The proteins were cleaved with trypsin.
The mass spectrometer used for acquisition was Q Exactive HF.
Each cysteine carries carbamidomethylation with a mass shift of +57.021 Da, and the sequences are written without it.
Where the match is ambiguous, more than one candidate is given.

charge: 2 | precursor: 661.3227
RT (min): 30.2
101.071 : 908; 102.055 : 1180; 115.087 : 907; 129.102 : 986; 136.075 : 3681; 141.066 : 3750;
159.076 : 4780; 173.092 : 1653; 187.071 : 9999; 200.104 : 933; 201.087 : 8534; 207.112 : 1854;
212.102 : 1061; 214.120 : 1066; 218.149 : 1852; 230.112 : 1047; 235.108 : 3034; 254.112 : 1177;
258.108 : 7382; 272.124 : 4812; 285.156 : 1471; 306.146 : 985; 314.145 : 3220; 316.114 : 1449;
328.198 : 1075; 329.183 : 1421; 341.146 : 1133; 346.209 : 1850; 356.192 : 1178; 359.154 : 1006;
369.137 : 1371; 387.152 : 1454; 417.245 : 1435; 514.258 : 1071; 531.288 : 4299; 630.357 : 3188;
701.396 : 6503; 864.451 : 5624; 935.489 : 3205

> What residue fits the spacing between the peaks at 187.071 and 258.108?
That is a gap of 71.037, so it matches alanine (A) (residue mass 71.037).

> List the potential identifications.
1. ADAEAYAVNAQAK (secure)

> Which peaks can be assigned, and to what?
[(218.149, "y2"), (346.209, "y3"), (417.245, "y4"), (531.288, "y5"), (630.357, "y6"), (701.396, "y7"), (864.451, "y8"), (935.489, "y9"), (187.071, "b2"), (258.108, "b3"), (387.152, "b4"), (129.102, "y1-18"), (328.198, "y3-18"), (329.183, "y3-17"), (514.258, "y5-17"), (369.137, "b4-18"), (159.076, "a2"), (230.112, "a3"), (359.154, "a4"), (173.092, "internal AE-28"), (200.104, "internal AQ"), (201.087, "internal AE"), (207.112, "internal AY-28"), (214.120, "internal VN"), (235.108, "internal AY"), (254.112, "internal AEA-18"), (272.124, "internal AEA"), (285.156, "internal AVN"), (306.146, "internal AYA"), (314.145, "internal NAQ"), (316.114, "internal DAE"), (356.192, "internal AVNA"), (101.071, "immonium Q"), (102.055, "immonium E"), (136.075, "immonium Y")]

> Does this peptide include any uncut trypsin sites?
No, none.